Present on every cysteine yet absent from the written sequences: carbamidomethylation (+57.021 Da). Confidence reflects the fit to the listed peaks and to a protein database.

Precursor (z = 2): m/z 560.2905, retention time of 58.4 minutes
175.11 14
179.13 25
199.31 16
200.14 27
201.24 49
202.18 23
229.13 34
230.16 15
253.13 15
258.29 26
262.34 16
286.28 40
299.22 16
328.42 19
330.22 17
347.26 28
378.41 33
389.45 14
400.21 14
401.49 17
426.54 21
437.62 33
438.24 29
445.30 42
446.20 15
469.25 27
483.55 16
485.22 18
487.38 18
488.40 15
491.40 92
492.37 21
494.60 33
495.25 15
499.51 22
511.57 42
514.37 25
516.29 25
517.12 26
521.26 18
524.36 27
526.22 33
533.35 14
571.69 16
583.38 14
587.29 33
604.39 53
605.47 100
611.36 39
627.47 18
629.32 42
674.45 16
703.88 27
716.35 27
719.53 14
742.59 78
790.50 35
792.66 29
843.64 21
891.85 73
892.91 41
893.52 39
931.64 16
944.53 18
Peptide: DLTDAIICAK - near certain
Calculated mass: 1118.5642 Da; Share of listed intensity explained: 39%; Precursor neutral mass: 1118.566 Da; Peptide ends: one end was not made by the enzyme; Order taken from the database: D1-L2, C8-K10
Fragment annotation:
175.11 14 unassigned
179.13 25 unassigned
199.31 16 unassigned
200.14 27 y2-H2O
201.24 49 a2
202.18 23 unassigned
229.13 34 b2
230.16 15 unassigned
253.13 15 unassigned
258.29 26 unassigned
262.34 16 unassigned
286.28 40 unassigned
299.22 16 unassigned
328.42 19 unassigned
330.22 17 b3
347.26 28 unassigned
378.41 33 y3
389.45 14 unassigned
400.21 14 unassigned
401.49 17 unassigned
426.54 21 unassigned
437.62 33 unassigned
438.24 29 unassigned
445.30 42 b4
446.20 15 b4 M+1
469.25 27 unassigned
483.55 16 unassigned
485.22 18 unassigned
487.38 18 unassigned
488.40 15 unassigned
491.40 92 y4
492.37 21 y4 M+1
494.60 33 unassigned
495.25 15 unassigned
499.51 22 unassigned
511.57 42 unassigned
514.37 25 unassigned
516.29 25 b5
517.12 26 unassigned
521.26 18 unassigned
524.36 27 unassigned
526.22 33 unassigned
533.35 14 unassigned
571.69 16 unassigned
583.38 14 unassigned
587.29 33 unassigned
604.39 53 y5
605.47 100 unassigned
611.36 39 b6-H2O
627.47 18 unassigned
629.32 42 b6
674.45 16 unassigned
703.88 27 unassigned
716.35 27 unassigned
719.53 14 unassigned
742.59 78 b7
790.50 35 y7
792.66 29 unassigned
843.64 21 unassigned
891.85 73 y8
892.91 41 y8 M+1
893.52 39 unassigned
931.64 16 unassigned
944.53 18 unassigned

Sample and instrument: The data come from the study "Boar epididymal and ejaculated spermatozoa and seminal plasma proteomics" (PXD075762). Organism of origin: Sus scrofa domesticus. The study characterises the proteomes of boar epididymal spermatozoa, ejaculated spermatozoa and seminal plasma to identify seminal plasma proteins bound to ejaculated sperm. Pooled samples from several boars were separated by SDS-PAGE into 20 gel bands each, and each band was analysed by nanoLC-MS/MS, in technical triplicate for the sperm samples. Sample details: strain: Pietrain; material: epididymal spermatozoa; health: mature fertile; fraction: gel band 20; extract: SDS extraction, SDS-PAGE in-gel tryptic digest. The digest was prepared with trypsin. Instrument: LTQ Orbitrap Velos; fragmentation: CID. MS2 resolution: low (0.5 m/z tolerance).